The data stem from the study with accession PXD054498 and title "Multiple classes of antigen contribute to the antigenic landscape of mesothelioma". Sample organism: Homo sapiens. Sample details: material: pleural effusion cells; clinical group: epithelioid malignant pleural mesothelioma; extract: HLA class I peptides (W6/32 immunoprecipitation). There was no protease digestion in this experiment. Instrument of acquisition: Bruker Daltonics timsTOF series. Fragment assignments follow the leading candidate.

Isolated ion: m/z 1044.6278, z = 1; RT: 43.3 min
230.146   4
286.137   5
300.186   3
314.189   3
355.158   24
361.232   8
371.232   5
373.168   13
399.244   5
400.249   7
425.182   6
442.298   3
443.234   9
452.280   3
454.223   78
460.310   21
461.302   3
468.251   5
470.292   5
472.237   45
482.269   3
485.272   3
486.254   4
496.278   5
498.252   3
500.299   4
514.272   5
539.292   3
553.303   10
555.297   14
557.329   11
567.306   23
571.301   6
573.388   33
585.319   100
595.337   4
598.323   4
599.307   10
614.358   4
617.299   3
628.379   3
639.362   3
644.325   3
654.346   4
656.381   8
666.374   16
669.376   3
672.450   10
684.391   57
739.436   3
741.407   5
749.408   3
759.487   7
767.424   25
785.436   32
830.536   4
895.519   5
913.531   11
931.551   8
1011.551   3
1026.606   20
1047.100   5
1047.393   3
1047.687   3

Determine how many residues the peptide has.
Length: 10 residues.

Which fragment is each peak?
int TK (230.15) | b3 (286.14) | int SVI (300.19) | y3 (361.23) | int ASVI (371.23) | b4 (373.17) | y4-H2O (442.30) | b5-H2O (454.22) | y4 (460.31) | b5 (472.24) | a6 (557.33) | b6-H2O (567.31) | y5 (573.39) | b6 (585.32) | b7-H2O (666.37) | y6 (672.45) | b7 (684.39) | y7 (759.49) | b8-H2O (767.42) | b8 (785.44) | y8 (830.54) | b9-H2O (895.52) | b9 (913.53) | precursor-H2O (1026.61)

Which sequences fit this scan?
  DVASVIVTKL (confidence 99%)

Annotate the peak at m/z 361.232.
The peak at m/z 361.232 is assigned to y3, which represents the last 3 residues (TKL), charge 1+.

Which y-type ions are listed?
y3, y4, y5, y6, y7 and y8.

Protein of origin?
Signal recognition particle subunit SRP54 (SRP54, P61011), residues 241 to 250.